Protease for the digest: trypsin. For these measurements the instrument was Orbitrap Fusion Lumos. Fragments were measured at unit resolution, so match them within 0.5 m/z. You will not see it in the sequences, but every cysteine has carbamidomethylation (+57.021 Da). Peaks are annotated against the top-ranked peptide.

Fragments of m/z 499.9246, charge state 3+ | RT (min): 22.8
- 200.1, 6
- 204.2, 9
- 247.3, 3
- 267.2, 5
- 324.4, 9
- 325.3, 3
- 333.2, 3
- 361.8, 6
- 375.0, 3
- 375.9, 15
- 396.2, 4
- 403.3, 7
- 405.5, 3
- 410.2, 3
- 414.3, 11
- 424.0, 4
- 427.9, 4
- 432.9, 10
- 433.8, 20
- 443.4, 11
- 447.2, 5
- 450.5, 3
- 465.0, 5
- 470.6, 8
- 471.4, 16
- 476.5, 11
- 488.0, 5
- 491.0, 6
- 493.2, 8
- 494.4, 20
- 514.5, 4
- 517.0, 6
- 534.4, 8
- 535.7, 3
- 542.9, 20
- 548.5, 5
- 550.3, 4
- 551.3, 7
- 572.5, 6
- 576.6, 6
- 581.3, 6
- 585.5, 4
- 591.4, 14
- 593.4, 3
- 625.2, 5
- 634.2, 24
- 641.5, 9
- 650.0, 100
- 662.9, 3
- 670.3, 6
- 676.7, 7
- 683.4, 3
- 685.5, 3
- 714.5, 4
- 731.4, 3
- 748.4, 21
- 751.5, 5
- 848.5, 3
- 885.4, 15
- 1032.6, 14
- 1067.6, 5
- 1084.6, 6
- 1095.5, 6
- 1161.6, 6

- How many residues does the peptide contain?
  Its length is 13 residues.

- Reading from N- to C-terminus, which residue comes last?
  Lysine (K).

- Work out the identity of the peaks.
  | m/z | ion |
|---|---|
| 204.2 | y2 |
| 414.3 | y4 |
| 471.4 | y5 |
| 634.2 | y6 |
| 748.4 | y7 |
| 375.0 | y7(2+) |
| 885.4 | y8 |
| 443.4 | y8(2+) |
| 1032.6 | y9 |
| 517.0 | y9(2+) |
| 1161.6 | y10 |
| 581.3 | y10(2+) |
| 650.0 | y11(2+) |
| 433.8 | y11(3+) |
| 476.5 | y12(3+) |
| 200.1 | b2 |
| 375.9 | b6(2+) |
| 432.9 | b7(2+) |
| 514.5 | b8(2+) |
| 1084.6 | b9 |
| 542.9 | b9(2+) |
| 591.4 | b10(2+) |
| 396.2 | y4-H2O |

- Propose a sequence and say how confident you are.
  AKHEFHNYGPLGK
Reliability: firm, 99%